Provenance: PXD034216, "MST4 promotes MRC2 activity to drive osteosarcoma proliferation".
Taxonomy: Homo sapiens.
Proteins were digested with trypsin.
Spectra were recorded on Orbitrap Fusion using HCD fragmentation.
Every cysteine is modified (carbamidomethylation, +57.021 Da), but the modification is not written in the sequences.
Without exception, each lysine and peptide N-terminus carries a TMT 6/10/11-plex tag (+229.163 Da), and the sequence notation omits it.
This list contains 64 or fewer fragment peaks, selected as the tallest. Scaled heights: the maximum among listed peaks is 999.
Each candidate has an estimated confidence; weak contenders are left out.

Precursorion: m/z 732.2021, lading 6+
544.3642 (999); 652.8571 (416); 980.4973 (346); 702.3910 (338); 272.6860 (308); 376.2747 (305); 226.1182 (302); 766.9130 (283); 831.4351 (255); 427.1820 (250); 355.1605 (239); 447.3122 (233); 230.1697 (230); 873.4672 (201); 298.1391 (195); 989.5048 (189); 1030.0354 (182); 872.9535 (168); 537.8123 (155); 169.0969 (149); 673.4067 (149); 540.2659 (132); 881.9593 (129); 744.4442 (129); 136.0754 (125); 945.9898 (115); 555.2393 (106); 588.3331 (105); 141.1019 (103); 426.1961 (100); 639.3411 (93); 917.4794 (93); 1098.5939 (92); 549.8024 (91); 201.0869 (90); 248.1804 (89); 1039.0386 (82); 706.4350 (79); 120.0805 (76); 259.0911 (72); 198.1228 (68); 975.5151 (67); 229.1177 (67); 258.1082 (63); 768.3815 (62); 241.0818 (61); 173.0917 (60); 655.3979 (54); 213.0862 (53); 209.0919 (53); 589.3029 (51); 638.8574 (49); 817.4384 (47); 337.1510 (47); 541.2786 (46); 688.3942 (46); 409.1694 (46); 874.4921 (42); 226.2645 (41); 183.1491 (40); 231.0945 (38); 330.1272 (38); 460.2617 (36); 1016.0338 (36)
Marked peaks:
ion	m/z
y1	376.2747
y2	447.3122
y3	544.3642
y3^2+	272.6860
y4	673.4067
y5	744.4442
y8	1098.5939
y8^2+	549.8024
b2	460.2617
b3	589.3029
b5^2+	537.8123
b6^2+	588.3331
b7^2+	652.8571
b8^2+	702.3910
b9^2+	766.9130
b10^2+	831.4351
b11^2+	881.9593
b12^2+	917.4794
b13^2+	945.9898
b14^2+	989.5048
b15^2+	1039.0386
y4-18	655.3979
b11-18^2+	872.9535
b14-18^2+	980.4973
b15-18^2+	1030.0354
int(PA-28)	141.1019
int(PA)	169.0969
int(TA)	173.0917
int(PQ-28)	198.1228
int(AE)	201.0869
int(PQ)	226.1182
int(EV)	229.1177
int(EE-18)	241.0818
int(EQ)	258.1082
int(EE)	259.0911
int(PAE)	298.1391
int(AEE)	330.1272
int(EPQ-18)	337.1510
int(EPQ)	355.1605
int(AEPQ)	426.1961
int(PAEE)	427.1820
int(PAEEL)	540.2659
int(PQEAE)	555.2393
whole tag	230.1697
Shortlist:
1. TEEQKTEVEETAGSVPAEELVEMDAEPQEAEPAK (prob. 0.99)
Modifications: only the fixed ones
Molecular formula: C178[13C]12H306N41[15N]3O71S
Theoretical neutral mass: 4387.1721 Da
Mass error: -0.7 ppm
Share of listed intensity explained: 85%
Protein match: A-kinase anchor protein 12 (AKAP12, Q02952)
Protein positions: 428-461